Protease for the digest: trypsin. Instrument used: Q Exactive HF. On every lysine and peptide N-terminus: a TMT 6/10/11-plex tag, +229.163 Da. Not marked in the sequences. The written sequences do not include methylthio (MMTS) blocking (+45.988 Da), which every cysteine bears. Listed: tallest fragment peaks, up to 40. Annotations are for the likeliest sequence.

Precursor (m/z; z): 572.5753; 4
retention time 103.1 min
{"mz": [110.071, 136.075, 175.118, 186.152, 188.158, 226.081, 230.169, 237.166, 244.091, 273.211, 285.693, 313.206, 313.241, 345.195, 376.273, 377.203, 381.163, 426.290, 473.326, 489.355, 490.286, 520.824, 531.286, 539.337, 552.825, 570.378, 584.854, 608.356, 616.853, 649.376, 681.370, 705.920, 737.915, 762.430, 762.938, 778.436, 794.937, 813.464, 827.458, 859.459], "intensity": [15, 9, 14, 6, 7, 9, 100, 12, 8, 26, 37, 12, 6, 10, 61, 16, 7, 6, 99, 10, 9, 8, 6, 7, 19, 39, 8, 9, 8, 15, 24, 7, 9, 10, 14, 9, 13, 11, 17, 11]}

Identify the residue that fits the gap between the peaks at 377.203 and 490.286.
The observed gap, 113.083, agrees with the residue mass of leucine or isoleucine (L/I), 113.084.

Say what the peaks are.
m/z 376.273: y1 +K
m/z 473.326: y2 +P
m/z 237.166: y2(2+)
m/z 570.378: y3 +P
m/z 285.693: y3(2+)
m/z 813.464: y5 +NE
m/z 377.203: b1 +M[Oxidation]
m/z 490.286: b2 +L
m/z 552.825: b5(2+) +QEK
m/z 616.853: b6(2+) +Q
m/z 681.370: b7(2+) +E
m/z 737.915: b8(2+) +L
m/z 794.937: b9(2+) +N
m/z 859.459: b10(2+) +E
m/z 426.290: b2-64
m/z 226.081: internal NE-18
m/z 244.091: internal NE
m/z 230.169: whole tag

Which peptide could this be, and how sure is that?
M[Oxidation]LQEKQELNEPPK [firm]